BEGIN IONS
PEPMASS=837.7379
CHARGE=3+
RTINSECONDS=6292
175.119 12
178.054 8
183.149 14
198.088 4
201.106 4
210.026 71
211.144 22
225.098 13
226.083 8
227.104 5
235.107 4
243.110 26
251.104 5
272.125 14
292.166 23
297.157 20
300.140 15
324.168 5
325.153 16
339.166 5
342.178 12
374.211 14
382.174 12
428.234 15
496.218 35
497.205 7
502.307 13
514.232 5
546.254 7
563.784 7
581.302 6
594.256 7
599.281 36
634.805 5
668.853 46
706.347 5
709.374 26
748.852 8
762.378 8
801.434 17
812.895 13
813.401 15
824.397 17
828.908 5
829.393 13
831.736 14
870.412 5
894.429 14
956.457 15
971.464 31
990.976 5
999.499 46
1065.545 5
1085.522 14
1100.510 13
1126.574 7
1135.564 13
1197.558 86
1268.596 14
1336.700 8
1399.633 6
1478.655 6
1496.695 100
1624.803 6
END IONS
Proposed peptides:
  QNVGDPLYKPMAPEFDQSTAFR 0.99
Chemical formula: C112H167N29O35S
Precursor error: +0.7 ppm
Backbone bonds with an ion: 15 of 21
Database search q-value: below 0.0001
Measured neutral mass: 2510.192 Da
Peaks accounted for:
175.119 y1 +R
581.302 y5
709.374 y6 +Q
824.397 y7 +D
971.464 y8 +F
1100.510 y9 +E
1197.558 y10 +P
599.281 y10 2+
1268.596 y11 +A
634.805 y11 2+
1399.633 y12 +M
1496.695 y13 +P
748.852 y13 2+
1624.803 y14 +K
812.895 y14 2+
894.429 y15 2+ +Y
999.499 y17 2+ +PL
1085.522 y19 2+ +GD
243.110 b2 +QN
342.178 b3 +V
514.232 b5 +GD
706.347 b13 2+
1478.655 y13-H2O
990.976 y17-NH3 2+
225.098 b2-H2O
226.083 b2-NH3
324.168 b3-H2O
325.153 b3-NH3
382.174 b4-NH3
496.218 b5-H2O
497.205 b5-NH3
594.256 b6-NH3
870.412 b8-NH3
762.378 b14-NH3 2+
831.736 precursor-H2O 3+
183.149 int(PL-CO)
211.144 int(PL)
227.104 int(PE)
272.125 int(VGD)
292.166 int(YK)
300.140 int(PMA)
374.211 int(PLY)
428.234 int(KPMA)
502.307 int(PLYK)
813.401 y14 2+ isotope

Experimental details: Protein digestion was performed with trypsin. The data come from Q Exactive.